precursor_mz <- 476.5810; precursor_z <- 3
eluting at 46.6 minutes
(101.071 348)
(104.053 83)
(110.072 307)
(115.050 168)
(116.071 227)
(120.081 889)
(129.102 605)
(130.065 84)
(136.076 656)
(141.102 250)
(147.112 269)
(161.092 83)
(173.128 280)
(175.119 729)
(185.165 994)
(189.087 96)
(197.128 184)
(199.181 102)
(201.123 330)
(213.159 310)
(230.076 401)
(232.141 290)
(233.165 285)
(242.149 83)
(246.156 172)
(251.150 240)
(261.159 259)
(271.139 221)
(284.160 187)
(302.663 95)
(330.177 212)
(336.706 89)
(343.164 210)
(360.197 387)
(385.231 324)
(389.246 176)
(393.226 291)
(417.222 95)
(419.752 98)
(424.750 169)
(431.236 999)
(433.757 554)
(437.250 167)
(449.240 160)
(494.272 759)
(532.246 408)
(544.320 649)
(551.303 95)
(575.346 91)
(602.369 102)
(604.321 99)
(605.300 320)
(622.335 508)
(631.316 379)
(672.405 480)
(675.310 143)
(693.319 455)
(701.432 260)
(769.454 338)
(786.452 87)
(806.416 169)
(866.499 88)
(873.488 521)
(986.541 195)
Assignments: 101.071 = Imm-Q, 120.081 = Imm-F, 136.076 = Imm-Y, 175.119 = y1, 246.156 = y2, 302.663 = y5-H2O^2+, 330.177 = b2, 393.226 = y3, 494.272 = y4, 604.321 = y5-H2O, 605.300 = y5-NH3, 622.335 = y5, 675.310 = b5-H2O, 693.319 = b5
Proposed sequence: SK(gg)YEALQTFAR
Estimated probability: 0.99
Mods: a diglycine remnant of ubiquitin on K2 | Precursor mass error: +0.5 ppm | Intensity explained: 29% | Bonds covered: 7 of 10 | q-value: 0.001 | Species: Mus musculus

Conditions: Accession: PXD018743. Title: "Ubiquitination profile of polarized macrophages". Material from Mus musculus was analysed. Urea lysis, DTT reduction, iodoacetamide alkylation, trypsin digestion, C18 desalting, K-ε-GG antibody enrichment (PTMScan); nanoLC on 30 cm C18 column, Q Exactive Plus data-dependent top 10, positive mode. Experimental condition: material: macrophages; treatment: vehicle (PBS); extract: K-ε-GG ubiquitin remnant peptide enrichment. Proteins were digested with trypsin. Acquired with HCD fragmentation.